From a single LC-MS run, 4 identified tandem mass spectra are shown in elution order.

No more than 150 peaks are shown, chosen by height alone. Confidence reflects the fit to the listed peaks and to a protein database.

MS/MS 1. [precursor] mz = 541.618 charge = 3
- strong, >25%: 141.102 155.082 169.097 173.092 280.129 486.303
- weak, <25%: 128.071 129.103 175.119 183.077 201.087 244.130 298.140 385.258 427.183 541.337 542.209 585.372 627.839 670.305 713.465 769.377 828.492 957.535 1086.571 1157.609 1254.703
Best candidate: EAPAPAEEDKVTPLR (confident, 99%)
Assignments:
141.10,AP-CO internal
169.10,AP internal
173.09,a2
486.30,y4
280.13,b3-H2O
585.37,y5
385.26,y3
183.08,b2-H2O
175.12,y1
713.47,y6
1086.57,y9
298.14,b3
1157.61,y10
828.49,y7
957.54,y8
427.18,PAEE internal
201.09,b2
542.21,PAEED internal
627.84,y11++
670.31,PAEEDK internal
244.13,DK internal

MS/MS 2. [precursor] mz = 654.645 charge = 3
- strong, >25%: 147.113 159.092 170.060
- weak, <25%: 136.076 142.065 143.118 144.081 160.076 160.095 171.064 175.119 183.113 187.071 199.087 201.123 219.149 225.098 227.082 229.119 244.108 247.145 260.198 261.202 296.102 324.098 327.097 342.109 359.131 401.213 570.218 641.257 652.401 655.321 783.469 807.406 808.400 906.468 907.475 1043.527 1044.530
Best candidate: WGDLDAFNHVNNTSMLK (probable, 90%)
Assignments:
159.09,W immonium
147.11,y1
807.41,y7
201.12,DL-CO internal
260.20,y2
906.47,y8
160.10,W immonium isotope
229.12,DL internal
359.13,b3
907.48,y8 isotope
1043.53,y9
1044.53,y9 isotope
244.11,b2
187.07,DA internal
261.20,y2 isotope

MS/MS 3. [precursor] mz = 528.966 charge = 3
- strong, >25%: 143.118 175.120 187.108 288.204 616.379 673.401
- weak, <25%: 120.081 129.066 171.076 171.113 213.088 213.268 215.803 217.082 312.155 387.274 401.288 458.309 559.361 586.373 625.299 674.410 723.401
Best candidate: MPDVLSVGLGGGTIIR (probable, 90%)
Assignments:
673.40,y7
175.12,y1
143.12,GL-CO internal
616.38,y6
288.20,y2
187.11,SV internal
312.16,PDV internal
625.30,b6-H2O
213.09,PD internal
401.29,y3
559.36,y5
674.41,y7 isotope
171.11,GL internal

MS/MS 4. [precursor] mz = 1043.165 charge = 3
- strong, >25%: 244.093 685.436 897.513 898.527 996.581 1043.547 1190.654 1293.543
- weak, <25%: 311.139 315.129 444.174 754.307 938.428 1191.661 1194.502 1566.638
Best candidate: DAGAEYFLAPADNC[+57.0215]DEVVGHVPDGLQVIR (probable, 90%)
Assignments:
897.51,y8
685.44,y6
1190.65,y11
244.09,b3
996.58,y9
1191.66,y11 isotope
311.14,YF internal
754.31,b7
444.17,b5
315.13,b4
938.43,b9

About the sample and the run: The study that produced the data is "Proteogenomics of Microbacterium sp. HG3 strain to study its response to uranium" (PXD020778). The sample derives from Microbacterium sp. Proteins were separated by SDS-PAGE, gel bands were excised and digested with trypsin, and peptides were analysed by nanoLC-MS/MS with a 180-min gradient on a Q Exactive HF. Sample conditions: strain: HG3. The peptides result from digestion with trypsin. Run on Q Exactive HF.